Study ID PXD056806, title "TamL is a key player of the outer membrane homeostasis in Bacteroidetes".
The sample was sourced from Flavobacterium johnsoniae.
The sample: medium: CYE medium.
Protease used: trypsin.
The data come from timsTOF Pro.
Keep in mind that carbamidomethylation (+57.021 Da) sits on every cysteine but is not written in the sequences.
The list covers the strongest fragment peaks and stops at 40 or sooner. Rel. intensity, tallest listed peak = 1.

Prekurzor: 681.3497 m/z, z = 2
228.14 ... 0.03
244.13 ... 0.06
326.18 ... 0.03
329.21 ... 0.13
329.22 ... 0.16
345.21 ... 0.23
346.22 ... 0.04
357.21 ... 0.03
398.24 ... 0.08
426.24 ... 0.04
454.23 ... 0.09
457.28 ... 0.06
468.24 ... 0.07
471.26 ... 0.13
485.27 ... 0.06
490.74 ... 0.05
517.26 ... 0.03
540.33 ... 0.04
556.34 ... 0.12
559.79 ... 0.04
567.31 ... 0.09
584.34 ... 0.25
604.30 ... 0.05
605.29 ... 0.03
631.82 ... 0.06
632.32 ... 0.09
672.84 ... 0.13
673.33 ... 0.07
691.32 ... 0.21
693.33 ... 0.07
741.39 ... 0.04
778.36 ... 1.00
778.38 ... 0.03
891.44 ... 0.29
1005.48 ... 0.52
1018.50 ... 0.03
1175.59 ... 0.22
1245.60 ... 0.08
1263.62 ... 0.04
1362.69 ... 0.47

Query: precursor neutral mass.
Taking the proton mass 1.00728 off the m/z and then multiplying by 2 gives 1360.685 Da.

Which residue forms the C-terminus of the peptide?
K, that is, lysine.

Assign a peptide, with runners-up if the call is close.
  VSGLNISSSGDPTK (0.99)

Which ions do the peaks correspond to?
internal LN	228.14
b3	244.13
a4	329.22
y3	345.21
b4	357.21
b5-NH3	454.23
b5	471.26
y5	517.26
a6	556.34
y11 2+	559.79
b6-NH3	567.31
b6	584.34
y6	604.30
y13 2+	631.82
prec-NH3 2+	672.84
y7	691.32
b8-NH3	741.39
y8	778.36
y9	891.44
y10	1005.48
y12	1175.59
y13-NH3	1245.60

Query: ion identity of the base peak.
The ion y8 accounts for m/z 778.36: the last 8 residues (SSSGDPTK), charge 1+.